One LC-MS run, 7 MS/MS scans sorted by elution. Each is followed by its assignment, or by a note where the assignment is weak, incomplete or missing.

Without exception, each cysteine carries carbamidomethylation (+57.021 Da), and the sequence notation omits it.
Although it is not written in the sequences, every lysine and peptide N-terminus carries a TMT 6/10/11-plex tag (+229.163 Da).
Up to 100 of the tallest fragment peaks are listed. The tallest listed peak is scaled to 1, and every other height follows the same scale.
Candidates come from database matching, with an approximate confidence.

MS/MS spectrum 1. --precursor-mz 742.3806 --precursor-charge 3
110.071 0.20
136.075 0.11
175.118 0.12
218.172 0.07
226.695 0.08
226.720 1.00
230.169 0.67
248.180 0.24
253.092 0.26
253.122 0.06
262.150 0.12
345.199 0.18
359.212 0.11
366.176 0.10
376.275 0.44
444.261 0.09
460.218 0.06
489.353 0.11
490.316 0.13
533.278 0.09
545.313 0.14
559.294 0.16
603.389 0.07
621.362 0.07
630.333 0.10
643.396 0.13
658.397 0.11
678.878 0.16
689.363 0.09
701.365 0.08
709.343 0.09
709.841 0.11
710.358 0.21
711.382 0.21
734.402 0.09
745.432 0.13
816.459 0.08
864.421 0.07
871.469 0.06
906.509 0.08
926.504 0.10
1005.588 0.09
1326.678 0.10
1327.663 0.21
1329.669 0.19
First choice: DVTLSASM(ox)DNNNNNIK via the M+1 peak - firm
PTMs: oxidation on M8
Calculated monoisotopic mass: 2223.1207 Da
Share of listed intensity explained: 30%
Protein match: Omega-hydroxypalmitate O-feruloyl transferase (HHT1, Q94CD1)
Identified fragments: cleaved tag at 230.169; b1+ at 345.199; y4++ at 359.212; y1+ at 376.275; b2+ at 444.261; y2+ at 489.353; b3+ at 545.313; y3+ at 603.389; b4+ at 658.397; b5+ at 745.432; b6+ at 816.459

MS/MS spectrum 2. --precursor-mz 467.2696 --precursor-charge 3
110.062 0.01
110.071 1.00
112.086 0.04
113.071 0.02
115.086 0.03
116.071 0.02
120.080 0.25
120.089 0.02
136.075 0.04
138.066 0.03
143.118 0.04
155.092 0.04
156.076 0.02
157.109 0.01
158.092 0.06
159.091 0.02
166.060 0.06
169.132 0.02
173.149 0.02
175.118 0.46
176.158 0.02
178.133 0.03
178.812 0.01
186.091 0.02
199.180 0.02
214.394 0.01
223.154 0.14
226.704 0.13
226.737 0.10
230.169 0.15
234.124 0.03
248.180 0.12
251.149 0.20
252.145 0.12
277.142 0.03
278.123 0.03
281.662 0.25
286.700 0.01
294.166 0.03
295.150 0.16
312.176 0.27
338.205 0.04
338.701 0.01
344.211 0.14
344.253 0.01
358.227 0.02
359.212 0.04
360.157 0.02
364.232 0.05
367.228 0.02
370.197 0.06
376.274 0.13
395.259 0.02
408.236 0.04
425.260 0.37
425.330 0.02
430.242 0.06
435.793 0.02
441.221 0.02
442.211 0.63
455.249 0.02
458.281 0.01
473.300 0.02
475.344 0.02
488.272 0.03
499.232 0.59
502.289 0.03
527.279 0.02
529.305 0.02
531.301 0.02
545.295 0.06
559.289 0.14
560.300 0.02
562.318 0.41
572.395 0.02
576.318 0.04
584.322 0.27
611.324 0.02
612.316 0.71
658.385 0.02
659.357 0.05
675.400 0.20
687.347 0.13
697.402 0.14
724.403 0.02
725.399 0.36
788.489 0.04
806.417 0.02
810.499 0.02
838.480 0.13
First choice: DN(-nh3)GLLLHIHR - fair
Identified fragments: immonium H at 110.071; immonium R-NH3 at 112.086; y1-H2O+ at 157.109; y1-NH3+ at 158.092; y1+ at 175.118; internal-LH-CO at 223.154; cleaved tag at 230.169; internal-LH at 251.149; y4++ at 281.662; y2-H2O+ at 294.166; y2-NH3+ at 295.150; y2+ at 312.176; y5++ at 338.205; y5++ M+1 at 338.701; internal-LLH at 364.232; y3-NH3+ at 408.236; y3+ at 425.260; b2+ at 442.211; b7++ at 488.272; b3+ at 499.232; y4-NH3+ at 545.295; y4+ at 562.318; a4+ at 584.322; b4+ at 612.316; y5+ at 675.400; a5+ at 697.402; b5+ at 725.399; y6+ at 788.489; a6+ at 810.499; b6+ at 838.480

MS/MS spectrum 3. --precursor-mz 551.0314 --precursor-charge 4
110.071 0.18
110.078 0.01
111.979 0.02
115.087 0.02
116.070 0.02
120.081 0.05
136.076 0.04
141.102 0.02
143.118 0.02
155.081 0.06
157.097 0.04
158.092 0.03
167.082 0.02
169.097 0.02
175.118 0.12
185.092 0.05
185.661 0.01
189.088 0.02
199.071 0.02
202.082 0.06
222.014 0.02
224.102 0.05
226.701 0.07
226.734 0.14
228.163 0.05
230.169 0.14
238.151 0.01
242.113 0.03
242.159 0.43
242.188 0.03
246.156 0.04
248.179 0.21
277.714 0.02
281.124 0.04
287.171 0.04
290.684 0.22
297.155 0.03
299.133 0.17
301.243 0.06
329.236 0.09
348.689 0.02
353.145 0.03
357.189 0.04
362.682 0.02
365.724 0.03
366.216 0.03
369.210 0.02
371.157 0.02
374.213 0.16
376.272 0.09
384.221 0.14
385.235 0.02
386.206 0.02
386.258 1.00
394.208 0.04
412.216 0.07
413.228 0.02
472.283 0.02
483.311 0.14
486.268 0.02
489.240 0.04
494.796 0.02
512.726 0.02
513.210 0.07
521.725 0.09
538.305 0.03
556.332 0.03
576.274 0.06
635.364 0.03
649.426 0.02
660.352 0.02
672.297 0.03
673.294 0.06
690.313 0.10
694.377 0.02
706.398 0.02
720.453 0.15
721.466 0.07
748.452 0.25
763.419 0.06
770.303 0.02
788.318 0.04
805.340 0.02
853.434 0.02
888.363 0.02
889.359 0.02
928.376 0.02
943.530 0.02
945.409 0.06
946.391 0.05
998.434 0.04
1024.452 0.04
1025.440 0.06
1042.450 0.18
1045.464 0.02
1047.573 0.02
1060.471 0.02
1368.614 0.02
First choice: VGPPPAPSGGLPGT(-h2o)DNSDQAR - good
PTMs: dehydration on T14
Calculated monoisotopic mass: 2200.1075 Da
Share of listed intensity explained: 56%
Identified fragments: internal-PA-CO at 141.102; internal-GP at 155.081; internal-PS-CO at 157.097; y1-NH3+ at 158.092; internal-PS-H2O at 167.082; internal-PA at 169.097; y1+ at 175.118; internal-PS at 185.092; internal-T(-h2o)D at 199.071; internal-NS at 202.082; internal-PSG-H2O at 224.102; cleaved tag at 230.169; internal-PSG at 242.113; y2+ at 246.156; internal-PSGG at 299.133; a1+ at 301.243; b1+ at 329.236; internal-PGT(-h2o)D at 353.145; y3-NH3+ at 357.189; y3+ at 374.213; b2+ at 386.258; internal-PSGGL at 412.216; b3+ at 483.311; y4+ at 489.240; y10-H2O++ at 512.726; y10-NH3++ at 513.210; y10++ at 521.725; y5+ at 576.274; y6-H2O+ at 672.297; y6-NH3+ at 673.294; y6+ at 690.313; a6+ at 720.453; a6+ M+1 at 721.466; b6+ at 748.452; y7-NH3+ at 788.318; y7+ at 805.340; y9-NH3+ at 928.376; y10+ at 1042.450

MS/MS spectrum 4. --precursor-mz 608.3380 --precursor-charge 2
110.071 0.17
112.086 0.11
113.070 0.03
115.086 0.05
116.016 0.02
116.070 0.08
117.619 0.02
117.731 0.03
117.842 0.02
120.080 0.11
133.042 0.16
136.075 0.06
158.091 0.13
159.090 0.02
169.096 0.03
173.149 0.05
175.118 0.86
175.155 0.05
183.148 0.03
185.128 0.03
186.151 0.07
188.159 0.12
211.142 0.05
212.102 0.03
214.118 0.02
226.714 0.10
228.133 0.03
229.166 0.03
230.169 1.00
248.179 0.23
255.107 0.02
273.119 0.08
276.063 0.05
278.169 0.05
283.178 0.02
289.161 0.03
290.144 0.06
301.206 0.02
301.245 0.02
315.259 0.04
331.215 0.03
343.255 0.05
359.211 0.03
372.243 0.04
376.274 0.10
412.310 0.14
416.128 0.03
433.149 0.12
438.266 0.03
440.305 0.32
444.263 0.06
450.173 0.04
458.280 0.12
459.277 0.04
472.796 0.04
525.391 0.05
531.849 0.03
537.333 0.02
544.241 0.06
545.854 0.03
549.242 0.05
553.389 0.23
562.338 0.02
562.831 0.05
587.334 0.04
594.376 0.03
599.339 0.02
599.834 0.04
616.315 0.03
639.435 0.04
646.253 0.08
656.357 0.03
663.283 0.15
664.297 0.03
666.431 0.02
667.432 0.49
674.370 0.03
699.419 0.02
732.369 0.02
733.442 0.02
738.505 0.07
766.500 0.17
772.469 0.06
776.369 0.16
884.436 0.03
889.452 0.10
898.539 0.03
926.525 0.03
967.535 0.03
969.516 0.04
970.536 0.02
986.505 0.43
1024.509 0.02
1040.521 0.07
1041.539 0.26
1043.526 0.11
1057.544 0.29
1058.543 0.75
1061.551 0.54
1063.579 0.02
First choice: PLINVCDR - firm
PTMs: only the fixed ones
Calculated monoisotopic mass: 1214.6644 Da
Share of listed intensity explained: 46%
Identified fragments: immonium R-NH3 at 112.086; immonium C(cam) at 133.042; y1-NH3+ at 158.091; y1+ at 175.118; cleaved tag at 230.169; y2-NH3+ at 273.119; y2+ at 290.144; a2+ at 412.310; y3-NH3+ at 433.149; b2+ at 440.305; y3+ at 450.173; a3+ at 525.391; y4+ at 549.242; b3+ at 553.389; a4+ at 639.435; y5-NH3+ at 646.253; y5+ at 663.283; y5+ M+1 at 664.297; b4+ at 667.432; a5+ at 738.505; b5+ at 766.500; y6+ at 776.369; y7+ at 889.452; a6+ at 898.539; b6+ at 926.525

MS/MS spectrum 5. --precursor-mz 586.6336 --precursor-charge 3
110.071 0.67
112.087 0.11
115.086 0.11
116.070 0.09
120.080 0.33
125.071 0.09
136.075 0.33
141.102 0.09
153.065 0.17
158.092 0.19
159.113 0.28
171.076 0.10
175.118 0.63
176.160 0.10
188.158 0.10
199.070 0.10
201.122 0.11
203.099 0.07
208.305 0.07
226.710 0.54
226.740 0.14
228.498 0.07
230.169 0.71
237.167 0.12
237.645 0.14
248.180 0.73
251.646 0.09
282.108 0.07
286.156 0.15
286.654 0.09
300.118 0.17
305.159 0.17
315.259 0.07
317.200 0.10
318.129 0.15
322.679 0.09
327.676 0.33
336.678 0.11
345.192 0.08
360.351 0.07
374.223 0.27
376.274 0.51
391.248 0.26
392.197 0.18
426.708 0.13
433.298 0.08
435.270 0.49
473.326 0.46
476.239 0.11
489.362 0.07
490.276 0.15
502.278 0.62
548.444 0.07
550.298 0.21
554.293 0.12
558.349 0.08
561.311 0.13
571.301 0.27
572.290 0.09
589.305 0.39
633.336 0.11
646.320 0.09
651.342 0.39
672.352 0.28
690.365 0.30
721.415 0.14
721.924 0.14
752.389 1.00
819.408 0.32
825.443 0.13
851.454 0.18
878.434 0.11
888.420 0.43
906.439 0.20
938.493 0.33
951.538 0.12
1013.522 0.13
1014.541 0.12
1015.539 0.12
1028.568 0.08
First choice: SGQSTESVTTDLFR via the M+1 peak - firm
PTMs: only the fixed ones
Calculated monoisotopic mass: 1755.8842 Da
Share of listed intensity explained: 51%
Identified fragments: immonium R-NH3 at 112.087; immonium F at 120.080; y1-NH3+ at 158.092; y1+ at 175.118; internal-VT at 201.122; internal-TT at 203.099; cleaved tag at 230.169; internal-STE-H2O at 300.118; y2-NH3+ at 305.159; b1+ at 317.200; internal-STE at 318.129; b2+ at 374.223; y3+ at 435.270; b3+ at 502.278; y4+ at 550.298; a4+ at 561.311; b4-H2O+ at 571.301; b4-NH3+ at 572.290; b4+ at 589.305; y5-H2O+ at 633.336; y5+ at 651.342; b5-H2O+ at 672.352; b5+ at 690.365; y6+ at 752.389; b6+ at 819.408; y7+ at 851.454; a7+ at 878.434; b7-H2O+ at 888.420; b7+ at 906.439; y8+ at 938.493

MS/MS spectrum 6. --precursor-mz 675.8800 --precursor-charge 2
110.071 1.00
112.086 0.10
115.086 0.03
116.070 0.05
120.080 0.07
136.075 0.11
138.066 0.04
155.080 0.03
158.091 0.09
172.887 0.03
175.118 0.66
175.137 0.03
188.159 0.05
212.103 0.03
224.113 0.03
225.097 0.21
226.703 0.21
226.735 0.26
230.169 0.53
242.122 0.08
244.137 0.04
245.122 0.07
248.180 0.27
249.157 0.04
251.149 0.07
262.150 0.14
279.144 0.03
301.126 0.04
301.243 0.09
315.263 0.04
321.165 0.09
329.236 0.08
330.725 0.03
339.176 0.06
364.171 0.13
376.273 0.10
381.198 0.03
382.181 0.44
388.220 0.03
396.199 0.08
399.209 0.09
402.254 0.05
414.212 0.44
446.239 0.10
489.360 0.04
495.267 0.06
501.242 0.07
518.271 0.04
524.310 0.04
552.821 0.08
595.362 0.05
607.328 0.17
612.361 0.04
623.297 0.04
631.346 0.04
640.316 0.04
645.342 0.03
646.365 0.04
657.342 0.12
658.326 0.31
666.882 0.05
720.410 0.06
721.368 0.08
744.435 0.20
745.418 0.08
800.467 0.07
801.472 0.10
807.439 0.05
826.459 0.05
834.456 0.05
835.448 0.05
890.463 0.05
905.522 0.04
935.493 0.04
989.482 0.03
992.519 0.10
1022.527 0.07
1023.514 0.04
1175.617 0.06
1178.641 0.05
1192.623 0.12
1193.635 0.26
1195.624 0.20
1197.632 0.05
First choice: VYDLSQGLAR - firm
PTMs: only the fixed ones
Calculated monoisotopic mass: 1349.7506 Da
Share of listed intensity explained: 26%
Identified fragments: immonium R-NH3 at 112.086; immonium Y at 136.075; y1-NH3+ at 158.091; y1+ at 175.118; cleaved tag at 230.169; a1+ at 301.243; b1+ at 329.236; b3+ at 607.328; y6+ at 631.346; prec-H2O++ at 666.882; b4+ at 720.410; y7+ at 744.435; b5+ at 807.439; b6+ at 935.493; b7+ at 992.519; y9+ at 1022.527; y9+ M+1 at 1023.514

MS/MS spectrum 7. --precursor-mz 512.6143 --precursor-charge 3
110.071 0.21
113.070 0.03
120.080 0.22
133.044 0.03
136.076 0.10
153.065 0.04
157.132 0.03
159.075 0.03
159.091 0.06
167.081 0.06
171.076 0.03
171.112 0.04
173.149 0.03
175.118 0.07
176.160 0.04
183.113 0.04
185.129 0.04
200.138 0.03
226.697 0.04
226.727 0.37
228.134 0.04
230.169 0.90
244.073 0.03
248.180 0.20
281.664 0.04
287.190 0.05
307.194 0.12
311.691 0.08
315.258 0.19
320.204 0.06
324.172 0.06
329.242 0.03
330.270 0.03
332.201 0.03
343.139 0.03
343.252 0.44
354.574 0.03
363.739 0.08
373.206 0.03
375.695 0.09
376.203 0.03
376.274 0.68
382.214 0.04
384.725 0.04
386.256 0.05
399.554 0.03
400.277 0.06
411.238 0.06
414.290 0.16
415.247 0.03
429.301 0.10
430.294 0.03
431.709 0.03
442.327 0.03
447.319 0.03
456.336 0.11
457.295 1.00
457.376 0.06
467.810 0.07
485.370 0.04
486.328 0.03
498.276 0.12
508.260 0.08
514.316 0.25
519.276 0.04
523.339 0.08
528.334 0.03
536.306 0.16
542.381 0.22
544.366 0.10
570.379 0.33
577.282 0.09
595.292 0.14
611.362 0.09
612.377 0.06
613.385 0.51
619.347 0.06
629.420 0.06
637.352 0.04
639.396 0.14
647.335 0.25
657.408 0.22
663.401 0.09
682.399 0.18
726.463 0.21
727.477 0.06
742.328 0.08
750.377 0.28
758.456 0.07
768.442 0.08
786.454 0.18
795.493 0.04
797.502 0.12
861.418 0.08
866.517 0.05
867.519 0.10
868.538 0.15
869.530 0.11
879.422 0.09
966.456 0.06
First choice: LNLSEMT(-h2o)CK - fair
Identified fragments: immonium C(cam) at 133.044; cleaved tag at 230.169; a1+ at 315.258; b1+ at 343.252; y4++ at 375.695; y4++ M+1 at 376.203; y1+ at 376.274; a2+ at 429.301; y5-NH3++ at 431.709; b2+ at 457.295; y2-NH3+ at 519.276; y2+ at 536.306; a3+ at 542.381; b3+ at 570.379; y3+ at 619.347; a4+ at 629.420; b4-H2O+ at 639.396; b4+ at 657.408; y4+ at 750.377; a5+ at 758.456; b5-H2O+ at 768.442; b5+ at 786.454; y5-H2O+ at 861.418; y5+ at 879.422; y6+ at 966.456

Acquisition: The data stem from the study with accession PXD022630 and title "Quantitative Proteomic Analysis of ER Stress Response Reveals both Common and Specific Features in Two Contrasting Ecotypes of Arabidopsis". The material is from Arabidopsis thaliana. Recorded for this sample: material: whole seedlings. Proteolytic enzyme: trypsin. Spectra were recorded on Q Exactive using HCD fragmentation.